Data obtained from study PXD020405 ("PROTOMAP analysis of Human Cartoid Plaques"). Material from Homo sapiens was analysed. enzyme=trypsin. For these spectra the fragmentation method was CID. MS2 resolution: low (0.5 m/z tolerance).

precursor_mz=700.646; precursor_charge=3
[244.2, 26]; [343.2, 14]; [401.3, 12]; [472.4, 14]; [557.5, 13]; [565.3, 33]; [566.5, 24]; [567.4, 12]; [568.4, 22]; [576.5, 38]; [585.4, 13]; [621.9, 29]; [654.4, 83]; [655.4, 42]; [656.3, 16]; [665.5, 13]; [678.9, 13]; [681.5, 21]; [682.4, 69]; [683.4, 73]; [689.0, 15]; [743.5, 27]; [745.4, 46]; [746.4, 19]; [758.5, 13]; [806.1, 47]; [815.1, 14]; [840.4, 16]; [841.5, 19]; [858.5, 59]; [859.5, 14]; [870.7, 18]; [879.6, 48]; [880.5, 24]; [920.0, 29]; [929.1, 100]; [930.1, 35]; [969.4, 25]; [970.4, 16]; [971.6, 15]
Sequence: C(+71.04)SYTEDAQC(+57.02)IDGTIEVPK
Confidence in the match: moderate
What each peak is:
y2 +PK 244.2
y3 +V 343.2
y4 +E 472.4
y5 +I 585.4
y7 +GT 743.5
y8 +D 858.5
b8 969.4
b9^2+ +C(+57.02) 565.3
b13^2+ 758.5
b14^2+ +I 815.1
b15^2+ +E 879.6
b16^2+ +V 929.1
y5-17 568.4
y8-18 840.4
y8-17 841.5
y10-18^2+ 557.5
b14-18^2+ 806.1
y16^2+ or b16-18^2+ 920.0
y8 iso1 859.5
b8 iso1 970.4